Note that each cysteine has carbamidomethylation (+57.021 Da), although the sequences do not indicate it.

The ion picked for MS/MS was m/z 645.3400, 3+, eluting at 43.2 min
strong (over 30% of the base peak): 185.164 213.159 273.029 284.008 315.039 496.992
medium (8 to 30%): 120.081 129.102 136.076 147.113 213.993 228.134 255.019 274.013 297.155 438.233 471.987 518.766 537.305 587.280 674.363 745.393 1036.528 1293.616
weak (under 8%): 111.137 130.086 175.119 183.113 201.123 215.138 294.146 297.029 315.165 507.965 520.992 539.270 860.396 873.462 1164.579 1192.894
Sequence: IVLN(+0.98)SIEQYQAHVSGFK, 90% or IVLNSIEQYQAHVSGFK as its M+1 isotope, 10%
The 1 Da shift has two readings: isotope or deamidation.
Monoisotopic mass: 1932.9945 Da
Precursor mass error: +1.9 ppm
Matched intensity: 51%
Backbone bonds with an ion: 10 of 16
What each peak is for the first candidate: 185.164 = a2 | 213.159 = b2 | 136.076 = immonium Y | 1293.616 = y11 | 129.102 = y1-H2O | 120.081 = immonium F | 1036.528 = y9 | 537.305 = y5 | 745.393 = y7 | 674.363 = y6 | 438.233 = y4 | 147.113 = y1 | 518.766 = y9^2+ | 130.086 = y1-NH3 | 873.462 = y8 | 201.123 = int. SI | 183.113 = int. SI-H2O | 1164.579 = y10

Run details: This one is from Homo sapiens. Proteolytic enzyme: trypsin. Fragmented using HCD.